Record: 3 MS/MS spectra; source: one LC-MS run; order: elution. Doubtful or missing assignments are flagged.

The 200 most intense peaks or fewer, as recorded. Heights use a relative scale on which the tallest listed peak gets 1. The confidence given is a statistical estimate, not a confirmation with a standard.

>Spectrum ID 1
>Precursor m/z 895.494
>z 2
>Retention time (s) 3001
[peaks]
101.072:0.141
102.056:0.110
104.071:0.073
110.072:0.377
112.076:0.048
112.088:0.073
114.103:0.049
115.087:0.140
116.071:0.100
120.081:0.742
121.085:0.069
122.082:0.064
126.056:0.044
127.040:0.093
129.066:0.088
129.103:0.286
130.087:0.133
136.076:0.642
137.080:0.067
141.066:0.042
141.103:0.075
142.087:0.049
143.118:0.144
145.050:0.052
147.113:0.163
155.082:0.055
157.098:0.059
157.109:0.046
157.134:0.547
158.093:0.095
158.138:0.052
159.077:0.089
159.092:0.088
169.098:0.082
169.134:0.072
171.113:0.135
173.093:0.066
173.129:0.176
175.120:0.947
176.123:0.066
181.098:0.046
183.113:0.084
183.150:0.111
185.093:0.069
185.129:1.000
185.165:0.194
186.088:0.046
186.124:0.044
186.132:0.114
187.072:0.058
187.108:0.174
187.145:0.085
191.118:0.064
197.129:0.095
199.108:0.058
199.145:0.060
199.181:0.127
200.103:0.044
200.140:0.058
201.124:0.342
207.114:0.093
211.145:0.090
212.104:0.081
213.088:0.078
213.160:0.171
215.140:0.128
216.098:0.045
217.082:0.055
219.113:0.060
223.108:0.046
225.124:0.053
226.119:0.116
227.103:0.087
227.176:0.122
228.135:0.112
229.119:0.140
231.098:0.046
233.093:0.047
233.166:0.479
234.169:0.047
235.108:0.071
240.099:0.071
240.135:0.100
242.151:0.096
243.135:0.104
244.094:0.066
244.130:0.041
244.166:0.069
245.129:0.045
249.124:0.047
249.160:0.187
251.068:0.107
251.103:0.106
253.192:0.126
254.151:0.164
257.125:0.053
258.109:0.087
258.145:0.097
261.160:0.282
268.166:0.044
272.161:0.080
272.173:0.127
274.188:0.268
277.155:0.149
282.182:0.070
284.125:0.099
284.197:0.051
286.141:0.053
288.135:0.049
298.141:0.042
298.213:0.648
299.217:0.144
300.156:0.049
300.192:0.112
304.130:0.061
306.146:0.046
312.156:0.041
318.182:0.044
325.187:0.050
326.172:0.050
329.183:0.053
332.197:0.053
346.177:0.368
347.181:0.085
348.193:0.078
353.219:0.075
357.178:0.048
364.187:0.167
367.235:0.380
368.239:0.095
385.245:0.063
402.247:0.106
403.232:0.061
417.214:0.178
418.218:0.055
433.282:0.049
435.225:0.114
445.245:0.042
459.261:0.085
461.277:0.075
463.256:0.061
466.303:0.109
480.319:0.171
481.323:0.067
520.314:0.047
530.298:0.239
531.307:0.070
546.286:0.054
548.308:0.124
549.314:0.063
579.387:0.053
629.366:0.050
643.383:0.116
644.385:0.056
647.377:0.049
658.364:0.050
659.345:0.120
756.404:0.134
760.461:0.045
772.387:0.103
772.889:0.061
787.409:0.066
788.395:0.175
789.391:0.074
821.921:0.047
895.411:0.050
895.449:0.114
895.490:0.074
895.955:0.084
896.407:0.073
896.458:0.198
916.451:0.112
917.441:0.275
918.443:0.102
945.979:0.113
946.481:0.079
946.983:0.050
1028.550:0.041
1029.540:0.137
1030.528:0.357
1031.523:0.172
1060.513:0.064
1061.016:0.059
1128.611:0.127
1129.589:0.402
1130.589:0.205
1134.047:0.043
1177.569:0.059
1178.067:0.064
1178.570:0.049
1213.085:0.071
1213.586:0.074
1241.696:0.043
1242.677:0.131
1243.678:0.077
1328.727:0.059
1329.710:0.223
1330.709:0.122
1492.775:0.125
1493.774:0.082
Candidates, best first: {"AIIYSIVLQ(deam)EQQ(deam)QVR": "70%", "AIIYSIVLQ(deam)EQ(deam)QQVR": "25%", "AIIYSIVLQ(deam)EQQQ(deam)VR": "5%"}
Too few site-determining ions to place the modification firmly.
Fragment matches (top candidate): 175.120 y1; 274.188 y2; 402.247 y3; 659.345 y5; 788.395 y6; 917.441 y7; 1030.528 y8; 1129.589 y9; 1242.677 y10; 1329.710 y11; 1492.775 y12; 185.129 b2; 298.213 b3; 461.277 b4; 548.308 b5; 760.461 b7; 157.109 y1-H2O; 158.093 y1-NH3; 530.298 b5-H2O; 643.383 b6-H2O; 1241.696 b11-H2O; 157.134 a2; 433.282 a4; 520.314 a5; 895.490 precursor²⁺; 282.182 int. SIV-H2O; 300.192 int. SIV; 346.177 int. IYS-H2O; 357.178 int. Q(deam)QV; 364.187 int. IYS; 463.256 int. YSIV; 101.072 Imm-Q; 102.056 Imm-E; 112.088 Imm-R-NH3; 136.076 Imm-Y; 137.080 Imm-Y+i; 158.138 a2+i; 176.123 y1+i; 299.217 b3+i; 347.181 int. IYS-H2O+i; 549.314 b5+i; 644.385 b6-H2O+i; 918.443 y7+i; 1031.523 y8+i; 1130.589 y9+i; 1243.678 y10+i; 1330.709 y11+i; 1493.774 y12+i

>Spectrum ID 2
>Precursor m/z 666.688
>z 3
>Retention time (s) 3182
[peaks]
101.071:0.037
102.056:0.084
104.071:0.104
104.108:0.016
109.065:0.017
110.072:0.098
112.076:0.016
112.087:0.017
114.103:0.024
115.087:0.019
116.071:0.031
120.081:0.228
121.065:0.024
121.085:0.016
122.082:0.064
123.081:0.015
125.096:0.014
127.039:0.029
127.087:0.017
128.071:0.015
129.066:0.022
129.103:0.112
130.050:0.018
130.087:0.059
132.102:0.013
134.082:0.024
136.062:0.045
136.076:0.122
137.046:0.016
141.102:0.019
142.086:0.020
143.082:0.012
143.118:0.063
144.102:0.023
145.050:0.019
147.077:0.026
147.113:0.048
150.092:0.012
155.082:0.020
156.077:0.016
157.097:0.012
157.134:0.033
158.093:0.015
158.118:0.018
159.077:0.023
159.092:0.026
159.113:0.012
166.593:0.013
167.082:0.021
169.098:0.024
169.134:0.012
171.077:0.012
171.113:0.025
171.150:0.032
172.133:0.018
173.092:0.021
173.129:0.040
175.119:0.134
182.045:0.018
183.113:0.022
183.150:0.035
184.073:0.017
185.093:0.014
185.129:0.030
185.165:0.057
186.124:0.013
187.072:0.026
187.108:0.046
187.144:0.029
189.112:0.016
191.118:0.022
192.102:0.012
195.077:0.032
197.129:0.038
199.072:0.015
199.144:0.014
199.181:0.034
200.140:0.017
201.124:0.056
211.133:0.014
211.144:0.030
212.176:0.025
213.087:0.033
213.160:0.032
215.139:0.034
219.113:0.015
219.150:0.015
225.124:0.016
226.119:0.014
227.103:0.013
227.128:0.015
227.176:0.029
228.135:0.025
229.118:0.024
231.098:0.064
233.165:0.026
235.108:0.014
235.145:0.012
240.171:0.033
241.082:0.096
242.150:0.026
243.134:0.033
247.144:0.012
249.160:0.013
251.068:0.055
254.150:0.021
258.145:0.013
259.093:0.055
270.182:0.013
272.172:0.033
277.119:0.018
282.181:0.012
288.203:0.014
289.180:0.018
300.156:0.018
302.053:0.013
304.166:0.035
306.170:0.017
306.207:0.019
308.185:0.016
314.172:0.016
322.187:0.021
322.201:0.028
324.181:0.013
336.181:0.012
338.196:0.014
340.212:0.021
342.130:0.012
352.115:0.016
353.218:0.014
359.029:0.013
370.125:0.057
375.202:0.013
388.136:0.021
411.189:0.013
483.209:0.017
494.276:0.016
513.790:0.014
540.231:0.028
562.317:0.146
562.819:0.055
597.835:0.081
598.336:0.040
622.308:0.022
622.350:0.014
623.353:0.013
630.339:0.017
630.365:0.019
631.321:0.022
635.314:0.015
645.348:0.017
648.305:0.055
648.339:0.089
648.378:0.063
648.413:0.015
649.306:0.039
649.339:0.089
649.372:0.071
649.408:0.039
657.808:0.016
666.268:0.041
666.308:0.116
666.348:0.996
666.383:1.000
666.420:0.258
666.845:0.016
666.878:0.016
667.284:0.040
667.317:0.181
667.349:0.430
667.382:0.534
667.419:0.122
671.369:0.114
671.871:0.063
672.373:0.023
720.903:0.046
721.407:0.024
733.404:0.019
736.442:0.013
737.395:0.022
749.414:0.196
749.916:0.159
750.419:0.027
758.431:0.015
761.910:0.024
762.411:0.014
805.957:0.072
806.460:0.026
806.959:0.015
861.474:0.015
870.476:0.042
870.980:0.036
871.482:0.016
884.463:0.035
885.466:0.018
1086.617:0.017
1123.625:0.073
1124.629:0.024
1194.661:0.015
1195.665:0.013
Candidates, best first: {"EEELGVFAPK(me)FSQSIFR": "90%"}
Modifications: methylation on K10; Bond coverage: 12 of 16
Fragment matches: 175.119 y1; 322.187 y2; 737.395 y6; 884.463 y7; 513.790 y8²⁺; 1123.625 y9; 562.317 y9²⁺; 1194.661 y10; 597.835 y10²⁺; 671.369 y11²⁺; 720.903 y12²⁺; 749.414 y13²⁺; 805.957 y14²⁺; 870.476 y15²⁺; 259.093 b2; 388.136 b3; 631.321 b11²⁺; 158.093 y1-NH3; 861.474 y15-H2O²⁺; 241.082 b2-H2O; 370.125 b3-H2O; 483.209 b4-H2O; 540.231 b5-H2O; 102.056 a1; 231.098 a2; 270.182 int. LGV; 300.156 int. ELG; 304.166 int. GVF; 375.202 int. GVFA; 101.071 Imm-Q; 112.087 Imm-R-NH3; 120.081 Imm-F; 121.085 Imm-F+i; 562.819 y9²⁺+i; 598.336 y10²⁺+i; 671.871 y11²⁺+i; 672.373 y11²⁺+2i; 721.407 y12²⁺+i; 749.916 y13²⁺+i; 750.419 y13²⁺+2i; 806.460 y14²⁺+i; 806.959 y14²⁺+2i; 870.980 y15²⁺+i; 871.482 y15²⁺+2i; 885.466 y7+i; 1124.629 y9+i; 1195.665 y10+i

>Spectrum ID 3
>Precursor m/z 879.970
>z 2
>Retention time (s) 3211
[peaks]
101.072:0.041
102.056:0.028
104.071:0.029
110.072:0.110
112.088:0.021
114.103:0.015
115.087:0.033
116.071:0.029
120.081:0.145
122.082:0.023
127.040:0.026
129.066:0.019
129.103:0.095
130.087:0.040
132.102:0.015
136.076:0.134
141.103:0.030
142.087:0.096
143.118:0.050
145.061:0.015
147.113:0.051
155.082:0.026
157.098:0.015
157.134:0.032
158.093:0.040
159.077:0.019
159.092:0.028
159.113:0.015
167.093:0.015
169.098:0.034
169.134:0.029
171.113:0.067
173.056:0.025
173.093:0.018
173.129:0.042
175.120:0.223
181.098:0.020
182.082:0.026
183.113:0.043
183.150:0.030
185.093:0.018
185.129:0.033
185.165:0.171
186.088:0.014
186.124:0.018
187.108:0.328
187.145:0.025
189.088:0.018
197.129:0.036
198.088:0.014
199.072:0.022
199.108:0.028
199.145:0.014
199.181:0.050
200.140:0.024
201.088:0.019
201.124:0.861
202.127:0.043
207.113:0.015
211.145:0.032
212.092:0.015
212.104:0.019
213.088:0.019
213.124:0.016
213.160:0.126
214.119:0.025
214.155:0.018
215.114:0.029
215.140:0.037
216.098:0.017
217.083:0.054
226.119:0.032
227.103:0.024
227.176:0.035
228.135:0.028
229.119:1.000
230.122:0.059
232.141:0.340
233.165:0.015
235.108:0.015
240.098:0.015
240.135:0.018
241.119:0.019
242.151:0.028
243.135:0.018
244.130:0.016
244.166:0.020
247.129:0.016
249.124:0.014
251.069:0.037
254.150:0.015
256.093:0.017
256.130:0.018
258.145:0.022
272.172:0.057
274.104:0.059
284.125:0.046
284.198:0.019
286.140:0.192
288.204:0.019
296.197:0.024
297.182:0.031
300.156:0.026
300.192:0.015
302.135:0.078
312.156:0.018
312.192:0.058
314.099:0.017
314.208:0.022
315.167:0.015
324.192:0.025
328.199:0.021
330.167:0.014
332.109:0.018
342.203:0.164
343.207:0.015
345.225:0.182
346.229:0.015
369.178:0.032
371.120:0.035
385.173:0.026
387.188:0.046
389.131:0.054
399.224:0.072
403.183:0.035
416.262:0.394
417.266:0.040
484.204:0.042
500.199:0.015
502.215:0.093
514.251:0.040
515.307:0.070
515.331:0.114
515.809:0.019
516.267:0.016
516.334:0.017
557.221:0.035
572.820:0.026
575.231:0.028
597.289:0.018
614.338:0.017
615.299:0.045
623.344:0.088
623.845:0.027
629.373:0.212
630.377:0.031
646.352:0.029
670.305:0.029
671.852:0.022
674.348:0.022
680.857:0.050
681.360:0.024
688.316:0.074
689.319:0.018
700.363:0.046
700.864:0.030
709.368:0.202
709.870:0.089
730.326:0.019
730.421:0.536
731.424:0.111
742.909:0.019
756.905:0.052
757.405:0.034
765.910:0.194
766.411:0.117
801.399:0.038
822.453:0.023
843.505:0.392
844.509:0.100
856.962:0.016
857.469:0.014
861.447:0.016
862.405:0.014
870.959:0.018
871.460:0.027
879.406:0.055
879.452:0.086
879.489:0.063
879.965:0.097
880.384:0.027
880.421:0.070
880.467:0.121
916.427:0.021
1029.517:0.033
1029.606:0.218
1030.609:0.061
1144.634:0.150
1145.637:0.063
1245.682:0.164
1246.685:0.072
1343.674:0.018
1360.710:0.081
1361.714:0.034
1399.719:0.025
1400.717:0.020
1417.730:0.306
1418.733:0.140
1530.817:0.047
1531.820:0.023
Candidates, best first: {"DLLGDTDK(cm)LTNVALGR": "75%", "something else": "25%"}
Fragment matches: 175.120 y1; 232.141 y2; 345.225 y3; 416.262 y4; 515.331 y5; 629.373 y6; 730.421 y7; 843.505 y8; 1029.606 y9; 515.307 y9²⁺; 1144.634 y10; 572.820 y10²⁺; 1245.682 y11; 623.344 y11²⁺; 1360.710 y12; 680.857 y12²⁺; 1417.730 y13; 709.368 y13²⁺; 1530.817 y14; 765.910 y14²⁺; 822.453 y15²⁺; 229.119 b2; 342.203 b3; 399.224 b4; 514.251 b5; 615.299 b6; 730.326 b7; 916.427 b8; 1029.517 b9; 1343.674 b12; 158.093 y1-NH3; 215.114 y2-NH3; 328.199 y3-NH3; 614.338 y11-H2O²⁺; 671.852 y12-H2O²⁺; 1399.719 y13-H2O; 700.363 y13-H2O²⁺; 756.905 y14-H2O²⁺; 324.192 b3-H2O; 597.289 b6-H2O; 201.124 a2; 314.208 a3; 870.959 precursor-H2O²⁺; 871.460 precursor-NH3²⁺; 879.965 precursor²⁺; 143.118 int. LG-CO; 145.061 int. GD-CO; 157.134 int. AL-CO; 171.113 int. LG; 173.056 int. GD; 185.129 int. AL; 186.124 int. NV-CO; 187.145 int. LT-CO; 189.088 int. DT-CO; 197.129 int. LT-H2O; 198.088 int. TN-H2O; 199.072 int. DT-H2O; 199.181 int. LL-CO; 214.119 int. NV; 215.140 int. LT; 216.098 int. TN; 217.083 int. DT; 227.176 int. LL; 242.151 int. ALG; 256.093 int. GDT-H2O; 274.104 int. GDT; 284.198 int. LLG; 286.140 int. LGD; 300.192 int. K(cm)L; 302.135 int. DK(cm); 314.099 int. DTD-H2O; 315.167 int. TNV; 332.109 int. DTD; 385.173 int. TDK(cm)-H2O; 387.188 int. LGDT; 389.131 int. GDTD; 403.183 int. TDK(cm); 516.267 int. TDK(cm)L; 112.088 Imm-R-NH3; 202.127 a2+i; 230.122 b2+i; 343.207 b3+i; 346.229 y3+i; 417.266 y4+i; 515.809 y9²⁺+i; 516.334 y5+i; 623.845 y11²⁺+i; 630.377 y6+i; 681.360 y12²⁺+i; 700.864 y13-H2O²⁺+i; 709.870 y13²⁺+i; 731.424 y7+i; 757.405 y14-H2O²⁺+i; 766.411 y14²⁺+i; 844.509 y8+i; 880.467 precursor²⁺+i; 1030.609 y9+i; 1145.637 y10+i; 1246.685 y11+i; 1361.714 y12+i; 1400.717 y13-H2O+i; 1418.733 y13+i; 1531.820 y14+i

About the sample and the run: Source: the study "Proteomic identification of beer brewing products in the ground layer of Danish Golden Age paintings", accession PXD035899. Sample details: material: painting ground layer (canvas). The proteins underwent trypsin digestion. Fragmentation was carried out by HCD, with Q Exactive HF as the instrument.